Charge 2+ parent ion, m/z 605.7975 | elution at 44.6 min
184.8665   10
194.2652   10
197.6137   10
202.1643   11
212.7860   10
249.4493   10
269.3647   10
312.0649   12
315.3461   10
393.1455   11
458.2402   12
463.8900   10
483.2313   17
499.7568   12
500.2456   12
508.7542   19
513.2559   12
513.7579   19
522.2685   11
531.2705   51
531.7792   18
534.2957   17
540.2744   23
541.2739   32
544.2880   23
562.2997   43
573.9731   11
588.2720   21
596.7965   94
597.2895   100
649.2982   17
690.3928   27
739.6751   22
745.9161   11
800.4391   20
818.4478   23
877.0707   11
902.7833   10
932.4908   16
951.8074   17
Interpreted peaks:
y3 +NEM 393.1455
y5 +KQ 649.2982
y8^2 +RYL 541.2739
b4 562.2997
b5 +K 690.3928
b6 +Q 818.4478
b7 +N 932.4908
b8^2 +E 531.2705
b4-H2O 544.2880
b6-H2O 800.4391
b7-NH3^2 458.2402
b8-H2O^2 522.2685
precursor-H2O^2 596.7965
precursor-NH3^2 597.2895
internal-KQNE 500.2456
Peptide: ERYLKQNEM (0.99)
Backbone bonds with an ion: 6 of 8 | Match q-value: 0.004 | Protein match: Methylcytosine dioxygenase TET2 (TET2, Q6N021)

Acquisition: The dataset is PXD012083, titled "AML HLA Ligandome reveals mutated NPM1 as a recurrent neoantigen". The sample under study is from Homo sapiens. Conditions of this sample: material: peripheral blood mononuclear cells; clinical group: acute myeloid leukemia; extract: HLA-bound peptides (immunoprecipitation). There was no protease digestion in this experiment. Fragmentation was carried out by CID.